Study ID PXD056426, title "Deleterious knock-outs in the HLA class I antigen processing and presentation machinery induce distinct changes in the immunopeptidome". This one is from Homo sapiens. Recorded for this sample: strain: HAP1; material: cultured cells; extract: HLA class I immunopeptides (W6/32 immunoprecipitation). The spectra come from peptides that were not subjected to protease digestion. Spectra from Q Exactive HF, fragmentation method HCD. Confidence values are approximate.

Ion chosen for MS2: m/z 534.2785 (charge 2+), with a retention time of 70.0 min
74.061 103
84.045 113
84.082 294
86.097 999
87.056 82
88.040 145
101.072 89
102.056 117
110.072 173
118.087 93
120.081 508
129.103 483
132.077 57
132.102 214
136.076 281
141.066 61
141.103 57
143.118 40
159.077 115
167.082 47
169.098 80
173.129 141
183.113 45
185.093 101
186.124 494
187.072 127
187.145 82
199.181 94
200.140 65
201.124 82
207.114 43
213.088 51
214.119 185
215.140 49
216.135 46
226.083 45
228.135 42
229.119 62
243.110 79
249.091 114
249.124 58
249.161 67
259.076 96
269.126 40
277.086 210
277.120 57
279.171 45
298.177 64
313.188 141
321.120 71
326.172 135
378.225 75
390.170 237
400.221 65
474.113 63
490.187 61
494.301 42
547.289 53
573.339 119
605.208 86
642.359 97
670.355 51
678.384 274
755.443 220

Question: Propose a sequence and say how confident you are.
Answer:
  M(+15.99)ELPSKSFL (confidence 0.99)

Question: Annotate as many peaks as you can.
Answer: 86.097 [imm L/I], 120.081 [imm F], 84.082 [imm K-NH3], 678.384 [y(6)], 390.170 [b(3)], 132.102 [y(1)], 277.086 [b(2)], 313.188 [PSK internal], 326.172 [b(3)-CH4SO], 102.056 [imm E], 249.091 [a(2)], 84.045 [imm E-H2O], 259.076 [b(2)-H2O], 400.221 [PSKS internal], 298.177 [LPS internal], 547.289 [PSKSF internal], 213.088 [b(2)-CH4SO], 279.171 [y(2)], 494.301 [y(4)]